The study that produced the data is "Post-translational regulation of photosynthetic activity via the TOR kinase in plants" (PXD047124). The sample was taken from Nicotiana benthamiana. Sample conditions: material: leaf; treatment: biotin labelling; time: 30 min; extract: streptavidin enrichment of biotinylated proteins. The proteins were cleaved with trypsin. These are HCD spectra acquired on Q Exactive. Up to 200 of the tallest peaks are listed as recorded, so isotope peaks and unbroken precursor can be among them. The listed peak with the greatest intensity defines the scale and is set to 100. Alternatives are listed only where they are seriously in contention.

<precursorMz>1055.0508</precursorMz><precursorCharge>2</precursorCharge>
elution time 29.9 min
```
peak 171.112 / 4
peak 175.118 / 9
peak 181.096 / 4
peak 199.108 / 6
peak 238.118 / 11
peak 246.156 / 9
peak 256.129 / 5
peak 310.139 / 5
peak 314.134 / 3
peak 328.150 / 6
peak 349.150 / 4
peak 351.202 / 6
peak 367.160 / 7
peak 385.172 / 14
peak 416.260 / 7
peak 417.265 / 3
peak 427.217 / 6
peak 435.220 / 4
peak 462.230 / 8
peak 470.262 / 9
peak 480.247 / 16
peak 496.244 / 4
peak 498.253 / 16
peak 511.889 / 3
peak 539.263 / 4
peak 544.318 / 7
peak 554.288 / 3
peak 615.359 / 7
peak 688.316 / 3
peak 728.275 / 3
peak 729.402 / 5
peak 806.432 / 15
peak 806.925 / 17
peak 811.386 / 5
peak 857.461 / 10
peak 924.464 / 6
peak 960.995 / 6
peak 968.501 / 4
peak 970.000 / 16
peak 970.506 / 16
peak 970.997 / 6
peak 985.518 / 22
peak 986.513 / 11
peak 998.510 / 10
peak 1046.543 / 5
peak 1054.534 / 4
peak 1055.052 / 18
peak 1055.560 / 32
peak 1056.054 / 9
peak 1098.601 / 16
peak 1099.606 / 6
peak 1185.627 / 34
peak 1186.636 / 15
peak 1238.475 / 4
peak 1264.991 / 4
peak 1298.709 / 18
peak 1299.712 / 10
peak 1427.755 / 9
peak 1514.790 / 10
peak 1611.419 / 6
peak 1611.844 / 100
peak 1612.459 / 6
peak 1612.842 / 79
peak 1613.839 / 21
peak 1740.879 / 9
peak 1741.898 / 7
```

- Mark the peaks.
  y15 = 1611.844 | y15+i = 1612.842 | y11 = 1185.627 | precursor^2+i = 1055.560 | y9 = 985.518 | y15+2i = 1613.839 | y12 = 1298.709 | precursor^2 = 1055.052 | b5-H2O = 480.247 | y18^2+i = 970.506 | b5 = 498.253 | y18^2 = 970.000 | y10 = 1098.601 | y15^2 = 806.432 | y11+i = 1186.636 | internal GPTE = 385.172 | y9+i = 986.513 | internal GPT-H2O = 238.118 | y19^2 = 998.510 | y12+i = 1299.712 | y14 = 1514.790 | y8 = 857.461 | a5 = 470.262 | precursor^2+2i = 1056.054 | y1 = 175.118 | y16 = 1740.879 | y2 = 246.156 | y13 = 1427.755 | y5 = 544.318 | y4 = 416.260 | y6 = 615.359 | internal PTE = 328.150 | internal PT = 199.108 | b9 = 924.464 | y18-H2O^2 = 960.995 | internal PSEL = 427.217 | b4-H2O = 351.202 | y10+i = 1099.606 | internal PTE-H2O = 310.139 | b8 = 811.386 | y7 = 729.402 | precursor-NH3^2 = 1046.543 | internal GPT = 256.129 | y9-NH3 = 968.501 | b2 = 171.112 | internal PT-H2O = 181.096 | internal EPS = 314.134 | y4+i = 417.265

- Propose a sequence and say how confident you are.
  IGPTEPSELSIQQNAQGLAR (confidence 0.99)

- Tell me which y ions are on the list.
  y1, y2, y4, y5, y6, y7, y8, y9, y10, y11, y12, y13, y14, y15, y16, y18 and y19.

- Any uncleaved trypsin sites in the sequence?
  There are none.